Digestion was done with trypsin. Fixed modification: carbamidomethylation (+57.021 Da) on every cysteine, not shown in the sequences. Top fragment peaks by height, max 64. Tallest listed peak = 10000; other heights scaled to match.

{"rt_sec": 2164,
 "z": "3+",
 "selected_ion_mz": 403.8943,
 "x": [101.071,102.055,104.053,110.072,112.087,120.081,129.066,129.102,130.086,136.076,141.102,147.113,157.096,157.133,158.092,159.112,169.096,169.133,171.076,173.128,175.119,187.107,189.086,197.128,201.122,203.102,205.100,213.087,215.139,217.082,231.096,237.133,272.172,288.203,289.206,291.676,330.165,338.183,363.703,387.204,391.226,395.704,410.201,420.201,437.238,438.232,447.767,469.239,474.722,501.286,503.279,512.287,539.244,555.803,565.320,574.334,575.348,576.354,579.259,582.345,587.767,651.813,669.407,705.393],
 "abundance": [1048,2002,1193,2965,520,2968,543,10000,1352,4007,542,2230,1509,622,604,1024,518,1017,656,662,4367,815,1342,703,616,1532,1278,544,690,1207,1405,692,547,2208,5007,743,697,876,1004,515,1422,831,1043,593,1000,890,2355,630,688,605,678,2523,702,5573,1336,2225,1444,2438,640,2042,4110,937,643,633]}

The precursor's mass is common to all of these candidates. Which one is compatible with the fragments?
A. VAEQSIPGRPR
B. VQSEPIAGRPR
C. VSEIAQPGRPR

VSEIAQPGRPR, labeled C.

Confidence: high, 99%
Peak identities:
- 555.80: y10 2+
- 175.12: y1
- 512.29: y9 2+
- 447.77: y8 2+
- 582.35: y5
- 102.06: imm E
- 391.23: y7 2+
- 565.32: y5-NH3
- 101.07: imm Q
- 159.11: a2
- 187.11: b2
- 291.68: y5 2+
- 330.17: internal SEI
- 503.28: y9-H2O 2+
- 158.09: y1-NH3
- 272.17: y2
- 112.09: imm R-NH3
- 169.10: b2-H2O